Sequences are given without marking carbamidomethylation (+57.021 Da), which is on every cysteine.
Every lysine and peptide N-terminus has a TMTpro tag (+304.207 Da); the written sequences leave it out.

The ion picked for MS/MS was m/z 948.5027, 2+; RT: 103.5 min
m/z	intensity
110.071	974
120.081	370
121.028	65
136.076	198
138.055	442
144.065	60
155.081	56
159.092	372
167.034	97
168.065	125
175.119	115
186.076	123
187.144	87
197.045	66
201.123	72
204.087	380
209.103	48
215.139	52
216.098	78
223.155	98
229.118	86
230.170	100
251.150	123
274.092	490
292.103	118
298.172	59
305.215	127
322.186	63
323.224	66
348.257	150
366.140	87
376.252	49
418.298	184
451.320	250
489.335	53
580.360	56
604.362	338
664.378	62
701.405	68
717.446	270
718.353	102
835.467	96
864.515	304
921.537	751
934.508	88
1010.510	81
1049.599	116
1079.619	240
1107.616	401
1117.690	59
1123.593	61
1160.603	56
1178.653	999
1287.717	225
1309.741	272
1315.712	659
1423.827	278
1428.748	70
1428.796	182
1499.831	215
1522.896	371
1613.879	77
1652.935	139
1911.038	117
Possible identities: {"LADLFGWAHLANTY": "99%"}
Modified residues: only the fixed ones
Molecular formula: C84[13C]7H131N19[15N]2O23
Theoretical neutral mass: 1894.9902 Da
Mass error: +0.3 ppm
Bonds covered: 12 of 13
Species: Rattus norvegicus
Specificity: one end was not made by the enzyme
Residues whose order the peaks leave open: T13-Y14
Identified fragments: 1178.653 b8, 110.071 imm. H, 921.537 b6, 1315.712 b9, 1107.616 b7, 159.092 imm. W, 120.081 imm. F, 604.362 b3, 864.515 b5, 717.446 b4, 1079.619 a7, 1287.717 a9, 1499.831 b11, 136.076 imm. Y, 418.298 b1, 1428.796 b10, 305.215 tag ion, 251.150 int(HL), 718.353 y6, 223.155 int(HL-28), 229.118 int(DL), 216.098 int(NT), 1613.879 b12, 201.123 int(DL-28), 322.186 int(AHL), 489.335 b2, 209.103 int(AH)

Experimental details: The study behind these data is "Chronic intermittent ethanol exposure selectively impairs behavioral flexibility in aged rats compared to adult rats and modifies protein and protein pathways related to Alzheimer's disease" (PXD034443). Taxon: Rattus norvegicus. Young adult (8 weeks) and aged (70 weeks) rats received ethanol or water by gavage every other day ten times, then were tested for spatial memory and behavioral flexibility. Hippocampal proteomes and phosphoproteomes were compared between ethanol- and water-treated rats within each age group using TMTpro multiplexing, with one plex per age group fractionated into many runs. The sample: material: hippocampus; time: young adult (8 weeks old at start); tmt mix: ethanol gavage and water gavage rats; fraction: 21. The peptides result from digestion with trypsin. Measured on Q Exactive HF.